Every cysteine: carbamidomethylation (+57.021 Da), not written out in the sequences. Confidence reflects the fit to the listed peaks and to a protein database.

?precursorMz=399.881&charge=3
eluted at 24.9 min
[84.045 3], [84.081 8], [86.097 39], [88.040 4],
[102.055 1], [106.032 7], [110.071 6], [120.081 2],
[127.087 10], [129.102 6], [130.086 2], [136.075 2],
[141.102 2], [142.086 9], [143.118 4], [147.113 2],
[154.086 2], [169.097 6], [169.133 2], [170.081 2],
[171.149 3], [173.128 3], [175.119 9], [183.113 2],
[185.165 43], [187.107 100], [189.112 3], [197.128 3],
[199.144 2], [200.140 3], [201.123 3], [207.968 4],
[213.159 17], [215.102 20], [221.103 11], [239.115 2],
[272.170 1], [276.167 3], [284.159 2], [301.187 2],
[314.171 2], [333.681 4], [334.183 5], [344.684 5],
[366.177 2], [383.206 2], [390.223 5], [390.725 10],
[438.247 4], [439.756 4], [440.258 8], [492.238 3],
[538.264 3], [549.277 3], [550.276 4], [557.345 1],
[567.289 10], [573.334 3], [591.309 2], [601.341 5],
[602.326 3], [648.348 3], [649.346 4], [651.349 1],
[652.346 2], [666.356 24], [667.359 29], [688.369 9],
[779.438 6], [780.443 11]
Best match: M(+15.99)LGTIKEYAR
How sure: 0.90
Also possible: none close
Modified residues: oxidation on M1
Theoretical neutral mass: 1196.6223 Da
Backbone bonds with an ion: 4 of 9
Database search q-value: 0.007
Protein: SARP family transcriptional regulator (RAM_00135, A0A9R0NQ20)
Position in protein: 570-579
Residues the ladder does not order: M1-T4, E7-A9
Matched peaks: 84.05 [immonium E-H2O], 84.08 [immonium K-NH3], 86.10 [immonium L/I], 102.06 [immonium E], 136.08 [immonium Y], 175.12 [y_1], 197.13 [b_2-CH4SO], 333.68 [y_5++], 390.22 [y_6++], 538.26 [y_4], 648.35 [y_5-H2O], 666.36 [y_5], 779.44 [y_6]

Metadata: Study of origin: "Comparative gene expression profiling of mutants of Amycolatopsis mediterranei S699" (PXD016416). organism=Amycolatopsis mediterranei S699. Conditions of this sample: material: cells. enzyme=trypsin. The instrument in this experiment was Q Exactive.